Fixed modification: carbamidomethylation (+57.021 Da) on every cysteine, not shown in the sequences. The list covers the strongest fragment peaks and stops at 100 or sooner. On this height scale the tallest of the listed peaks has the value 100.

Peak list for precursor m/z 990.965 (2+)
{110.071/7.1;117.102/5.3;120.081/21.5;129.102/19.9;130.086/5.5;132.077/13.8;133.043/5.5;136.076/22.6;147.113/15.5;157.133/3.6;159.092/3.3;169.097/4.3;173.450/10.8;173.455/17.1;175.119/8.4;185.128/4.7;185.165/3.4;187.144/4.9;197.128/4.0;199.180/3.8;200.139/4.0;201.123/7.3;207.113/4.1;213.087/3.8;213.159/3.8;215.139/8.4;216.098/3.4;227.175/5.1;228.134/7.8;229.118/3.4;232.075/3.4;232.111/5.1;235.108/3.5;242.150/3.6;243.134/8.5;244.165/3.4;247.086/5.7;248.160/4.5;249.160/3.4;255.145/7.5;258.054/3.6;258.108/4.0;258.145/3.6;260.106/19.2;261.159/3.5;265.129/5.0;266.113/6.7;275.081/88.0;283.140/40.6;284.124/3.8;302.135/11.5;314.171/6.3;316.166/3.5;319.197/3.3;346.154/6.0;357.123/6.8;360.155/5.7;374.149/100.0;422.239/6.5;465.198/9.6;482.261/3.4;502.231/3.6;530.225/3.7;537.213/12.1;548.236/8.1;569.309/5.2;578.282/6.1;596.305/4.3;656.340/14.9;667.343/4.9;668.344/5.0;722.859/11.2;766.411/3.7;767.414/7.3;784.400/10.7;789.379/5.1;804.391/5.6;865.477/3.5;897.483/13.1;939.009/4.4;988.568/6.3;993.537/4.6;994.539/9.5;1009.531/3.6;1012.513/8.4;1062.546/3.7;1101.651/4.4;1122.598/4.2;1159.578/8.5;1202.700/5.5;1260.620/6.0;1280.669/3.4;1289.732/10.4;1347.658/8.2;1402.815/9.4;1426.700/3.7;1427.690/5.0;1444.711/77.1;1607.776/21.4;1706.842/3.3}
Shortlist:
  NCVYPSTFDIQSFFQK (confidence 99%)
Modified residues: only the fixed ones | Monoisotopic mass: 1979.9087 Da | From protein: Alpha/beta hydrolase (SMUL_1695, A0AA86ALM6) | Protein positions: 88-103 | Taxon: Sulfurospirillum multivorans
Explained peaks:
120.081: imm(F)
129.102: y1-H2O
130.086: y1-NH3
133.043: imm(C(cam))
136.076: imm(Y)
147.113: y1
201.123: int DI-CO
207.113: int SF-CO
216.098: int QS
229.118: int DI
232.111: int CV-CO
235.108: int SF
242.150: int IQ
247.086: a2
258.054: b2-NH3
258.145: y2-NH3
260.106: int CV
275.081: b2
346.154: a3
357.123: b3-NH3
374.149: b3
422.239: y3
537.213: b4
548.236: int PSTFD
569.309: y4
656.340: y5
722.859: y12^2
784.400: y6
804.391: y13^2
897.483: y7
1012.513: y8
1159.578: y9
1260.620: y10
1347.658: y11
1426.700: y12-H2O
1427.690: y12-NH3
1444.711: y12
1607.776: y13
1706.842: y14

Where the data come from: Species in the dataset: Sulfurospirillum multivorans and Sulfurospirillum cavolei NBRC 109482. The digesting enzyme was trypsin. Measured on Orbitrap Fusion (HCD).